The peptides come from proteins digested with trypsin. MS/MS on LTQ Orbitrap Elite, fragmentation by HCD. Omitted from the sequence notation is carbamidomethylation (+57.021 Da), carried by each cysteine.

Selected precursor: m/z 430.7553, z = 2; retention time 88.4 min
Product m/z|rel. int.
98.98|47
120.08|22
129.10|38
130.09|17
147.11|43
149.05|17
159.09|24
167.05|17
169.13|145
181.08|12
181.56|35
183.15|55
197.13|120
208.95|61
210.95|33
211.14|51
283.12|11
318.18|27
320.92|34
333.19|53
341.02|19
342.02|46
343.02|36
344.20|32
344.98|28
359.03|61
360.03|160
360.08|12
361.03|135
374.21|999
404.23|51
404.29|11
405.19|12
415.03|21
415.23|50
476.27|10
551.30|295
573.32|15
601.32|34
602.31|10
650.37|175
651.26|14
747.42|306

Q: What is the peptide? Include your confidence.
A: IPVFAWK
P(correct): 99%

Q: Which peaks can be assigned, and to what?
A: y(1) = 147.11, y(2) = 333.19, y(3) = 404.23, y(4) = 551.30, y(5) = 650.37, y(6) = 747.42, y(6)²⁺ = 374.21, b(2) = 211.14, y(1)-H2O = 129.10, y(1)-NH3 = 130.09, a(2) = 183.15, internal-PV-CO = 169.13, internal-PV = 197.13, internal-VFA = 318.18, internal-PVF = 344.20, internal-FAW = 405.19, internal-PVFA = 415.23, internal-PVFAW = 601.32, imm. F = 120.08, imm. W = 159.09

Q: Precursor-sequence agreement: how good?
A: Using the theoretical m/z of 430.7551, one obtains an error of +0.5 ppm.